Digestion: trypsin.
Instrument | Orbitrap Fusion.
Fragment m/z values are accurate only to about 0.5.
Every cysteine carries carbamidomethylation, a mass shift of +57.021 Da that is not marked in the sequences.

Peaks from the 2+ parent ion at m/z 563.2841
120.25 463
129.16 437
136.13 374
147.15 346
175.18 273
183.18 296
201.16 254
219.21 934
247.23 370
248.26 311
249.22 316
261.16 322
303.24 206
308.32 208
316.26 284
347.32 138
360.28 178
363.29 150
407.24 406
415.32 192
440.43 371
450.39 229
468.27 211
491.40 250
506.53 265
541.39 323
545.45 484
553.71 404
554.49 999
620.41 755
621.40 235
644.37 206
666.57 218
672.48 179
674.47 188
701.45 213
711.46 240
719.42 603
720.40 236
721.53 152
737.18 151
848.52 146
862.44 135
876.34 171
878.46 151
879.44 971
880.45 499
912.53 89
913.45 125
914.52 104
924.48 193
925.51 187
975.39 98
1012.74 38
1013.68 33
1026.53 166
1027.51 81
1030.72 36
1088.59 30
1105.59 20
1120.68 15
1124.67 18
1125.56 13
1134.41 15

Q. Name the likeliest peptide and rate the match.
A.
* VFCVGTVDTK (99%)

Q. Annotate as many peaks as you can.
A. 120.25 is immonium F, 129.16 is y1-H2O, 147.15 is y1, 219.21 is a2, 247.23 is b2, 248.26 is y2, 360.28 is y7++, 363.29 is y3, 407.24 is b3, 440.43 is y8++, 554.49 is p-H2O++, 620.41 is y6, 621.40 is y6 iso1, 701.45 is y7-H2O, 719.42 is y7, 720.40 is y7 iso1, 862.44 is y8-NH3, 878.46 is b8, 879.44 is y8, 880.45 is y8 iso1, 1026.53 is y9, 1027.51 is y9 iso1

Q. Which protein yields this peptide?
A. TIM-barrel signal transduction protein (AXX17_At5g66350, A0A178UIK5), residues 8 to 17; number of other genes with the same peptide: 2.

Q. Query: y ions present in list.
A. y1, y2, y3, y6, y7, y8 and y9.

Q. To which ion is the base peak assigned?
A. That's p-H2O++ at m/z 554.49, in other words the whole peptide after loss of water.